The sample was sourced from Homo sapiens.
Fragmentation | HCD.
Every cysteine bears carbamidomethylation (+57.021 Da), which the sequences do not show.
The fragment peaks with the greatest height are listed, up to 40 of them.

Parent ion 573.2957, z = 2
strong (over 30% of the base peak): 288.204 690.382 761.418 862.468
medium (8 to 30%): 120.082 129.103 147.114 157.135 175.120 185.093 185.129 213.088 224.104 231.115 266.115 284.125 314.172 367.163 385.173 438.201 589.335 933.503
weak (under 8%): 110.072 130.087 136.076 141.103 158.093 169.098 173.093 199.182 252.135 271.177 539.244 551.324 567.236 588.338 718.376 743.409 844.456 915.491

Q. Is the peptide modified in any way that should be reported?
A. None to report.

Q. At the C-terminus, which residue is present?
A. Arginine [R].

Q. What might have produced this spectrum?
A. DPATATSVDLR (confidence 0.99)

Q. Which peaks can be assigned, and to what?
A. 175.12: y1; 288.20: y2; 589.34: y5; 690.38: y6; 761.42: y7; 862.47: y8; 933.50: y9; 213.09: b2; 284.13: b3; 385.17: b4; 158.09: y1-NH3; 271.18: y2-NH3; 743.41: y7-H2O; 844.46: y8-H2O; 915.49: y9-H2O; 266.12: b3-H2O; 367.16: b4-H2O; 438.20: b5-H2O; 539.24: b6-H2O; 185.09: a2; 141.10: int. PA-CO; 169.10: int. PA; 173.09: int. AT

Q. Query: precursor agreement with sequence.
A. Expected m/z 573.2935; deviation +3.9 ppm.

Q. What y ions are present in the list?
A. y1, y2, y5, y6, y7, y8 and y9.

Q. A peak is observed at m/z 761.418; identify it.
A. The m/z 761.418 peak is y7, meaning the last 7 residues (ATSVDLR), charge 1+.

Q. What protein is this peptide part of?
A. T-complex protein 1 subunit delta (CCT4, P50991), residues 196 to 206.